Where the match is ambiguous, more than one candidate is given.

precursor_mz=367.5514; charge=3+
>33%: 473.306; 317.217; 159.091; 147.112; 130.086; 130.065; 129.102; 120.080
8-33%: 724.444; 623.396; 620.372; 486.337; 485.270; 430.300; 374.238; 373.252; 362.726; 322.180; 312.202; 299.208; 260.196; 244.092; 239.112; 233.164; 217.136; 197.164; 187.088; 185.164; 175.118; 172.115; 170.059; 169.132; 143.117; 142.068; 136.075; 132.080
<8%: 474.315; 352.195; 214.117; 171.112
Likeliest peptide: KINEWLGIK
Match probability: 99%
PTMs: none
Calculated monoisotopic mass: 1099.6390 Da
Intensity explained: 41%
Bond coverage: 5 of 8
From protein: Phosphatidylinositol 3-kinase regulatory subunit beta (Pik3r2, O08908)
Location: 584-592
Peak annotations:
129.102,y1-H2O
130.086,y1-NH3
147.112,y1
159.091,Imm-W
260.196,y2
299.208,y3-H2O
317.217,y3
430.300,y4
485.270,b4

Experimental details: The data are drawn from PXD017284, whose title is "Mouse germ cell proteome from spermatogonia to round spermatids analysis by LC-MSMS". The material is from Mus musculus. For digestion, trypsin was used. Instrument: Q Exactive HF, HCD.